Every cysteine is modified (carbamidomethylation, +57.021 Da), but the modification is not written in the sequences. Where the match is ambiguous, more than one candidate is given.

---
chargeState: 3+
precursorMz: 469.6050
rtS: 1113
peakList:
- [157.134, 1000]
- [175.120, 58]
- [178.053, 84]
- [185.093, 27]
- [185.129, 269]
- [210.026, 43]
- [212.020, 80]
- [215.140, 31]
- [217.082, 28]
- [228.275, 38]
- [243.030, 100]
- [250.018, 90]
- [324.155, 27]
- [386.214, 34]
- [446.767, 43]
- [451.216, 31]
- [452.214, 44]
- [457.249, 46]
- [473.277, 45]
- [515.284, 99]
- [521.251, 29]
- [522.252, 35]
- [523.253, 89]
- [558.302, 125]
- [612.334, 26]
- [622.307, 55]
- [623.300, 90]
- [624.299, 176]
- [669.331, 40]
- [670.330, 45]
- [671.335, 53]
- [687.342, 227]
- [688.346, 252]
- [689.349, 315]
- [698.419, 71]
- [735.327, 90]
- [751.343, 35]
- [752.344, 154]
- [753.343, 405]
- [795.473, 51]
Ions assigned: y8(2+) = 446.767; y4 = 473.277; b5 = 515.284; b11-17(2+) = 558.302; b6 = 612.334; y6 = 698.419; y7 = 795.473
Candidates, best first:
- KSEVAPPPKPTQK	90%
PTMs: none; Formula: C63H107N17O19; Monoisotopic mass: 1405.7929 Da; Precursor mass error: +0.2 ppm; Bond coverage: 4 of 12; Order taken from the database: K1-A5, P8-K9, P10-K13

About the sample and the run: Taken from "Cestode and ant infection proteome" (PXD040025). The sample analysed here came from Temnothorax nylanderi. Proteins were proteolysed with trypsin. The measurements used Q Exactive HF as the mass spectrometer and HCD for fragmentation.